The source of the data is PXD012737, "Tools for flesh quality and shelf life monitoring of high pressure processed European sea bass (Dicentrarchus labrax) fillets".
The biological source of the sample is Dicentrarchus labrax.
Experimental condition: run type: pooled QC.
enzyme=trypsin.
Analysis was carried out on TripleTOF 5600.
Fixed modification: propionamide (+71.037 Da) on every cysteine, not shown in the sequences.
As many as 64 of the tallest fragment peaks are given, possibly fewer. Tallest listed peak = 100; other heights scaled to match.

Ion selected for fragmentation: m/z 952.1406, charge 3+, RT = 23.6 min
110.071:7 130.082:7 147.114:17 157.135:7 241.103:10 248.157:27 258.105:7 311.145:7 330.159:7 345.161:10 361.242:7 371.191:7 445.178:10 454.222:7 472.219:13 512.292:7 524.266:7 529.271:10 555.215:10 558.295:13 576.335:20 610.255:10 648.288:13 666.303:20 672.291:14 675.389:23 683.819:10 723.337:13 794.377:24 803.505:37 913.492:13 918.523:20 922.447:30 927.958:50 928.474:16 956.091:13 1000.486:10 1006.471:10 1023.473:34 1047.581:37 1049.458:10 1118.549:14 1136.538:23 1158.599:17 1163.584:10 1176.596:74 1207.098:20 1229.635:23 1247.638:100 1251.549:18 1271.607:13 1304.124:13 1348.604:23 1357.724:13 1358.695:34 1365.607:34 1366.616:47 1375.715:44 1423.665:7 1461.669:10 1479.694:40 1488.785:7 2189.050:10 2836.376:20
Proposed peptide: ALQESHQQTLDDLQAEEDKVNTLTK
Estimated confidence: 99%
PTMs: none | Molecular formula: C119H196N34O47 | Error: +0.3 ppm | Explained intensity: 65% | Cleavages seen: 18 of 24 | Observed mass: 2853.400 Da
Identified fragments: 110.071 [imm H], 147.114 [y(1)], 157.135 [a(2)], 248.157 [y(2)], 361.242 [y(3)], 371.191 [internal-LQE], 529.271 [b(5)], 576.335 [y(5)], 683.819 [b(12)²⁺], 794.377 [b(7)], 803.505 [y(7)], 918.523 [y(8)], 922.447 [b(8)], 1006.471 [b(9)-NH3], 1023.473 [b(9)], 1047.581 [y(9)], 1118.549 [b(10)-H2O], 1158.599 [y(10)-H2O], 1163.584 [y(20)²⁺], 1176.596 [y(10)], 1207.098 [y(21)²⁺], 1229.635 [y(11)-H2O], 1247.638 [y(11)], 1271.607 [y(22)²⁺], 1304.124 [b(23)²⁺], 1348.604 [b(12)-H2O], 1358.695 [y(12)-NH3], 1366.616 [b(12)], 1375.715 [y(12)], 1461.669 [b(13)-H2O], 1479.694 [b(13)], 1488.785 [y(13)], 2189.050 [y(19)]